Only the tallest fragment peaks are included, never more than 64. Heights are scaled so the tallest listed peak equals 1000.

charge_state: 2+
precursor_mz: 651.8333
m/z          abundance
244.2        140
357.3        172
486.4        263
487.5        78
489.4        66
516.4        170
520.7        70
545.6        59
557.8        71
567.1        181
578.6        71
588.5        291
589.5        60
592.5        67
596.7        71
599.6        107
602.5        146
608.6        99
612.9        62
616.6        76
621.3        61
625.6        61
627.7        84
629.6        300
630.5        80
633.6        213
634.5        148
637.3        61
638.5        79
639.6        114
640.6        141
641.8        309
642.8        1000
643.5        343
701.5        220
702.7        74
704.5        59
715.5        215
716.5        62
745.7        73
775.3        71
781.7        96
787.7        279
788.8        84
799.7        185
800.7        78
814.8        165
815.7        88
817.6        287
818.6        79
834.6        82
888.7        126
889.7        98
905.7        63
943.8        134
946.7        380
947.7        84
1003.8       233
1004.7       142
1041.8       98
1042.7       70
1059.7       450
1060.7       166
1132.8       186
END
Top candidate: GLEDTMGIELPK
Posterior probability: 99%
Mods: none
Elemental formula: C56H95N13O20S
Error: -1.3 ppm
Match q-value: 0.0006
Precursor neutral mass: 1301.652 Da
Order not shown by the fragments: G1-L2, M6-G7, P11-K12
Peak assignments:
m/z 357.3: y3
m/z 486.4: y4
m/z 599.6: y5
m/z 787.7: y7
m/z 888.7: y8
m/z 1003.8: y9
m/z 1132.8: y10
m/z 567.1: y10++
m/z 516.4: b5
m/z 704.5: b7
m/z 817.6: b8
m/z 946.7: b9
m/z 1059.7: b10
m/z 638.5: y6-H2O
m/z 642.8: parent-H2O++
m/z 487.5: y4 isotope
m/z 788.8: y7 isotope
m/z 818.6: b8 isotope
m/z 947.7: b9 isotope
m/z 1004.7: y9 isotope
m/z 1060.7: b10 isotope

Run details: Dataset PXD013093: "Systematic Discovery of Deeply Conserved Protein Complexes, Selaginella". The sample was obtained from Selaginella moellendorffii. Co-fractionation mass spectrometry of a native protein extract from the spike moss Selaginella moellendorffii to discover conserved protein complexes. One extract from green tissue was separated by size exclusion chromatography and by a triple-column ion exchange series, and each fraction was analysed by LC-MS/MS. Sample conditions: run type: fraction series; material: green tissue; extract: native protein extract, size exclusion chromatography; fraction: SEC fraction 20. Peptides were generated by digestion with trypsin. MS used: Orbitrap Fusion Lumos. Low-resolution MS/MS; allow 0.5 m/z on fragment masses.